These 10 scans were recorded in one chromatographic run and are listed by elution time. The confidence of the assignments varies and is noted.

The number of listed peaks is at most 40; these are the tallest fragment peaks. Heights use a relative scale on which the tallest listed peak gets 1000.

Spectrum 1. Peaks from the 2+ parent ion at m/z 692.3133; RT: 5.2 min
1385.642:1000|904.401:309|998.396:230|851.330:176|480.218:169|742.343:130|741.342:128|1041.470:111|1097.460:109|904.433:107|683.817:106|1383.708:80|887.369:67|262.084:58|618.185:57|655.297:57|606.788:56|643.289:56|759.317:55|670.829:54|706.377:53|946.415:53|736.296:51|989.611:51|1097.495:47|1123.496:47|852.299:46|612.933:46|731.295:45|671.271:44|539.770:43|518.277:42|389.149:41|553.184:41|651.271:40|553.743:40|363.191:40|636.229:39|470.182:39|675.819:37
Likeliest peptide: [Carbamidomethyl]-DAVHYGGWEHR, probability 0.20; alternatively D[Carbamidomethyl]AVHYGGWEHR, probability 0.10; alternatively anything else, probability 0.70
What each peak is under the best match:
1385.642:1000 "none"|904.401:309 "y7"|998.396:230 "none"|851.330:176 "none"|480.218:169 "b4"|742.343:130 "none"|741.342:128 "y6"|1041.470:111 "y8"|1097.460:109 "none"|904.433:107 "none"|683.817:106 "none"|1383.708:80 "none"|887.369:67 "y7-NH3"|262.084:58 "none"|618.185:57 "none"|655.297:57 "none"|606.788:56 "none"|643.289:56 "b5"|759.317:55 "none"|670.829:54 "none"|706.377:53 "none"|946.415:53 "none"|736.296:51 "none"|989.611:51 "none"|1097.495:47 "none"|1123.496:47 "y9-NH3"|852.299:46 "none"|612.933:46 "none"|731.295:45 "none"|671.271:44 "none"|539.770:43 "none"|518.277:42 "none"|389.149:41 "none"|553.184:41 "none"|651.271:40 "none"|553.743:40 "none"|363.191:40 "none"|636.229:39 "none"|470.182:39 "none"|675.819:37 "none"

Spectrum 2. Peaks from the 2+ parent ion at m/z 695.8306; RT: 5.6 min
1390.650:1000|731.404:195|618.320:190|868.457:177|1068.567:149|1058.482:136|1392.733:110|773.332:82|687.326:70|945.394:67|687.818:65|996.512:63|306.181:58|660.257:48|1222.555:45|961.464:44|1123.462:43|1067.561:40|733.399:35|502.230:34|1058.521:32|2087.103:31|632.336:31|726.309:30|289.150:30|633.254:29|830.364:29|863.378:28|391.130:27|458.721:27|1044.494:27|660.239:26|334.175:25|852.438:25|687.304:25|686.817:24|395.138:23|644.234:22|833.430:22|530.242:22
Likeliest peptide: C[Carbamidomethyl]YAQHIASIDGR, probability 0.99
Explained intensity: 58%
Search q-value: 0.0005
Order not shown by the fragments: C1-Y2, A7-I9, D10-R12
What each peak is:
1390.650:1000 "parent"|731.404:195 "y7"|618.320:190 "y6"|868.457:177 "y8"|1068.567:149 "none"|1058.482:136 "none"|1392.733:110 "none"|773.332:82 "b6"|687.326:70 "none"|945.394:67 "none"|687.818:65 "none"|996.512:63 "y9"|306.181:58 "none"|660.257:48 "b5"|1222.555:45 "none"|961.464:44 "none"|1123.462:43 "none"|1067.561:40 "y10"|733.399:35 "none"|502.230:34 "none"|1058.521:32 "none"|2087.103:31 "none"|632.336:31 "none"|726.309:30 "none"|289.150:30 "none"|633.254:29 "none"|830.364:29 "none"|863.378:28 "none"|391.130:27 "none"|458.721:27 "none"|1044.494:27 "b9"|660.239:26 "none"|334.175:25 "none"|852.438:25 "none"|687.304:25 "none"|686.817:24 "none"|395.138:23 "b3"|644.234:22 "none"|833.430:22 "none"|530.242:22 "none"

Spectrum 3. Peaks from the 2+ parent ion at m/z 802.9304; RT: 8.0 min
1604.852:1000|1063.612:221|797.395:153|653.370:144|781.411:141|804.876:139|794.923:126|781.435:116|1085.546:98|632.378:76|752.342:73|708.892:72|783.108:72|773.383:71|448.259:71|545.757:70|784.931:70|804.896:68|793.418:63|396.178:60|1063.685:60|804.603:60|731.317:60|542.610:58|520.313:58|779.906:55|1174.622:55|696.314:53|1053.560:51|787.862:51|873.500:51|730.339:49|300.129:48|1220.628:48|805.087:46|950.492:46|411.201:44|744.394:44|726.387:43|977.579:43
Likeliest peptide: GNQLESTK[Carbamidomethyl]GIYLPK, probability 0.35; alternatively anything else, probability 0.65
What each peak is:
1604.852:1000 "parent"|1063.612:221 "y9"|797.395:153 "none"|653.370:144 "y11^2"|781.411:141 "none"|804.876:139 "none"|794.923:126 "none"|781.435:116 "none"|1085.546:98 "b10"|632.378:76 "none"|752.342:73 "none"|708.892:72 "y12-NH3^2"|783.108:72 "none"|773.383:71 "none"|448.259:71 "none"|545.757:70 "none"|784.931:70 "none"|804.896:68 "none"|793.418:63 "none"|396.178:60 "none"|1063.685:60 "none"|804.603:60 "none"|731.317:60 "none"|542.610:58 "none"|520.313:58 "y4"|779.906:55 "none"|1174.622:55 "none"|696.314:53 "none"|1053.560:51 "none"|787.862:51 "none"|873.500:51 "none"|730.339:49 "b7"|300.129:48 "b3"|1220.628:48 "none"|805.087:46 "none"|950.492:46 "none"|411.201:44 "none"|744.394:44 "none"|726.387:43 "none"|977.579:43 "none"

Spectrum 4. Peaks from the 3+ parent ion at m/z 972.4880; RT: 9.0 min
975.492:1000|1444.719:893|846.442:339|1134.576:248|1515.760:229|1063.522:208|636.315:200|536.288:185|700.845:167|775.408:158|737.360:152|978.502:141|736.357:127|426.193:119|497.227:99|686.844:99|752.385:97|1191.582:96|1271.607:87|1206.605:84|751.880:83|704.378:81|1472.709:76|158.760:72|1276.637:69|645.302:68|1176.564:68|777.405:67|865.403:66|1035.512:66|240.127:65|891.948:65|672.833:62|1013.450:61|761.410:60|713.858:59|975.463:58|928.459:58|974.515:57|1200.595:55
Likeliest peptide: [Carbamidomethyl]-APAPAAPAAAEPQAEAPAAAASSEQSVAVKE, probability 0.25; alternatively anything else, probability 0.75
What each peak is:
975.492:1000 "b11"|1444.719:893 "y15"|846.442:339 "b10"|1134.576:248 "y11"|1515.760:229 "y16"|1063.522:208 "y10"|636.315:200 "none"|536.288:185 "b6"|700.845:167 "none"|775.408:158 "b9"|737.360:152 "none"|978.502:141 "none"|736.357:127 "none"|426.193:119 "none"|497.227:99 "none"|686.844:99 "none"|752.385:97 "none"|1191.582:96 "none"|1271.607:87 "none"|1206.605:84 "none"|751.880:83 "none"|704.378:81 "b8"|1472.709:76 "none"|158.760:72 "none"|1276.637:69 "y13"|645.302:68 "none"|1176.564:68 "none"|777.405:67 "none"|865.403:66 "none"|1035.512:66 "y21^2"|240.127:65 "none"|891.948:65 "none"|672.833:62 "none"|1013.450:61 "none"|761.410:60 "none"|713.858:59 "y15-H2O^2"|975.463:58 "none"|928.459:58 "none"|974.515:57 "none"|1200.595:55 "b13"

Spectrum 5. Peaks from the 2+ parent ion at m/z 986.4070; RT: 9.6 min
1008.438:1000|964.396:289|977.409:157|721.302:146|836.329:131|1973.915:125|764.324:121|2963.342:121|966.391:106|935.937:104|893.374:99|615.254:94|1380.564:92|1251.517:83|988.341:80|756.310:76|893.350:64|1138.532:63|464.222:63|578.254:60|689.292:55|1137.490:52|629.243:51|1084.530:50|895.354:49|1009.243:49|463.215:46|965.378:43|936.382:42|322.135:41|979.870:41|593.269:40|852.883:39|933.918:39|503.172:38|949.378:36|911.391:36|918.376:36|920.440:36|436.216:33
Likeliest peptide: [Carbamidomethyl]-YELEEDGAPFGEDSNSR, probability 0.70; alternatively anything else, probability 0.30
What each peak is:
1008.438:1000 "y9"|964.396:289 "b8"|977.409:157 "parent-H2O^2"|721.302:146 "b5"|836.329:131 "b6"|1973.915:125 "none"|764.324:121 "y7"|2963.342:121 "none"|966.391:106 "none"|935.937:104 "none"|893.374:99 "y8-H2O"|615.254:94 "none"|1380.564:92 "y13"|1251.517:83 "y12"|988.341:80 "none"|756.310:76 "none"|893.350:64 "b7"|1138.532:63 "none"|464.222:63 "none"|578.254:60 "y5"|689.292:55 "y6-H2O"|1137.490:52 "none"|629.243:51 "none"|1084.530:50 "none"|895.354:49 "none"|1009.243:49 "none"|463.215:46 "b3"|965.378:43 "none"|936.382:42 "none"|322.135:41 "a2"|979.870:41 "none"|593.269:40 "none"|852.883:39 "none"|933.918:39 "none"|503.172:38 "none"|949.378:36 "none"|911.391:36 "y8"|918.376:36 "none"|920.440:36 "none"|436.216:33 "none"

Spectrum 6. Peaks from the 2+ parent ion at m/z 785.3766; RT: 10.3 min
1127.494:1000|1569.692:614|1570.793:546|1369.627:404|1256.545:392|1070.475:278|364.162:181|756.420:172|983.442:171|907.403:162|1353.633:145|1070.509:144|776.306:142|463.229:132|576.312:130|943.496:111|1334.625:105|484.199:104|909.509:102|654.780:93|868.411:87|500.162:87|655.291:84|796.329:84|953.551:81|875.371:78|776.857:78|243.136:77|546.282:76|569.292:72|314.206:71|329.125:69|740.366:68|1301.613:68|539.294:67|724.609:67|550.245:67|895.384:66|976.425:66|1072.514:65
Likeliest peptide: none found

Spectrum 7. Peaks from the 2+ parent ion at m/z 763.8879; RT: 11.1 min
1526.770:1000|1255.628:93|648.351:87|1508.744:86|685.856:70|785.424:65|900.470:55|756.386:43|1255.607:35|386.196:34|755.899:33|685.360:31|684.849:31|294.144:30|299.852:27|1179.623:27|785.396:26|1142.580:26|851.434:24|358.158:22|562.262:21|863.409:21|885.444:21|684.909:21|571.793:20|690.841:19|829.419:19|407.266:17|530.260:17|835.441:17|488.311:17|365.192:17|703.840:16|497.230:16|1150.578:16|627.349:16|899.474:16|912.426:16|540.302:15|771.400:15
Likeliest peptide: SAINELNHC[Carbamidomethyl]LSLR, probability 0.90
Explained intensity: 14%
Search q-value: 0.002
Order not shown by the fragments: S1-A2, E5-N7, L10-R13
What each peak is:
1526.770:1000 "none"|1255.628:93 "y10"|648.351:87 "y5"|1508.744:86 "none"|685.856:70 "none"|785.424:65 "none"|900.470:55 "none"|756.386:43 "none"|1255.607:35 "none"|386.196:34 "b4"|755.899:33 "none"|685.360:31 "none"|684.849:31 "y11^2"|294.144:30 "none"|299.852:27 "none"|1179.623:27 "none"|785.396:26 "y6"|1142.580:26 "none"|851.434:24 "none"|358.158:22 "none"|562.262:21 "none"|863.409:21 "none"|885.444:21 "none"|684.909:21 "none"|571.793:20 "none"|690.841:19 "none"|829.419:19 "none"|407.266:17 "none"|530.260:17 "none"|835.441:17 "none"|488.311:17 "y4"|365.192:17 "none"|703.840:16 "none"|497.230:16 "b5-H2O"|1150.578:16 "none"|627.349:16 "none"|899.474:16 "none"|912.426:16 "none"|540.302:15 "none"|771.400:15 "none"

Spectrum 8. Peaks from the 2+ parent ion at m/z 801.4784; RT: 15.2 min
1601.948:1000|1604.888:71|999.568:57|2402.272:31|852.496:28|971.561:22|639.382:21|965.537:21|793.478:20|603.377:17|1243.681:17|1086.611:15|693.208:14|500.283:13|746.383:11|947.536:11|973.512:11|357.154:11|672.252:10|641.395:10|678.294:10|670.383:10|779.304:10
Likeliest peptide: [Carbamidomethyl]-RILQAVNFPFLVK, probability 0.30; alternatively anything else, probability 0.70
What each peak is:
1601.948:1000 "none"|1604.888:71 "none"|999.568:57 "b8"|2402.272:31 "none"|852.496:28 "b7"|971.561:22 "a8"|639.382:21 "b5"|965.537:21 "none"|793.478:20 "none"|603.377:17 "y5"|1243.681:17 "b10"|1086.611:15 "none"|693.208:14 "none"|500.283:13 "b8^2"|746.383:11 "none"|947.536:11 "none"|973.512:11 "none"|357.154:11 "none"|672.252:10 "none"|641.395:10 "none"|678.294:10 "none"|670.383:10 "none"|779.304:10 "none"

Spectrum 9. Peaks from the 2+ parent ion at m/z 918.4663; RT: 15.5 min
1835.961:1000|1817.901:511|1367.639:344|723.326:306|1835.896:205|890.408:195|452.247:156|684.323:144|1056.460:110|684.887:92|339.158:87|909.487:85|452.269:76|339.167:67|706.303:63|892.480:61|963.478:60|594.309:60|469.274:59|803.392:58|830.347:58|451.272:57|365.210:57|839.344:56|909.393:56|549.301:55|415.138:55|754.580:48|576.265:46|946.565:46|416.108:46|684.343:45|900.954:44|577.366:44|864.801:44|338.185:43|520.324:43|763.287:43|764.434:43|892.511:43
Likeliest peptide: no reliable match

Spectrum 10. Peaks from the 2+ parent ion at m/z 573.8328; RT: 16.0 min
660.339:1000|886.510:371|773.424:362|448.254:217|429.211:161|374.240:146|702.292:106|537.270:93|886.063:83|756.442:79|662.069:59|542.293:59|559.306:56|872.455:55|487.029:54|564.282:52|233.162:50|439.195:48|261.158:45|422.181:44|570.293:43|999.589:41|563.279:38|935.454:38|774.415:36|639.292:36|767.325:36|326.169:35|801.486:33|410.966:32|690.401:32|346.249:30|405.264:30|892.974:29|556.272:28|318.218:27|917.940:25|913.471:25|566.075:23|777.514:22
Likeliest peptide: FLILPDM[Carbamidomethyl]LK, probability 0.70; alternatively anything else, probability 0.30
What each peak is:
660.339:1000 "y5"|886.510:371 "y7"|773.424:362 "y6"|448.254:217 "y3"|429.211:161 "none"|374.240:146 "b3"|702.292:106 "none"|537.270:93 "none"|886.063:83 "none"|756.442:79 "none"|662.069:59 "none"|542.293:59 "none"|559.306:56 "none"|872.455:55 "none"|487.029:54 "none"|564.282:52 "none"|233.162:50 "a2"|439.195:48 "none"|261.158:45 "b2"|422.181:44 "none"|570.293:43 "none"|999.589:41 "y8"|563.279:38 "y4"|935.454:38 "none"|774.415:36 "none"|639.292:36 "none"|767.325:36 "none"|326.169:35 "LPD internal"|801.486:33 "none"|410.966:32 "none"|690.401:32 "none"|346.249:30 "a3"|405.264:30 "none"|892.974:29 "none"|556.272:28 "none"|318.218:27 "none"|917.940:25 "none"|913.471:25 "none"|566.075:23 "none"|777.514:22 "none"

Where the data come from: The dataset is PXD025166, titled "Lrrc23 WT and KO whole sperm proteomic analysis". Sample: Mus musculus. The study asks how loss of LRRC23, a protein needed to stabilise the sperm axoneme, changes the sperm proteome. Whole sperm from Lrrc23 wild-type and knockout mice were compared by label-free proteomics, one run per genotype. Sample conditions: material: sperm; genotype: wild type; extract: urea lysate, trypsin digest. The sample was digested using trypsin. Measurements were performed with timsTOF Pro as the instrument.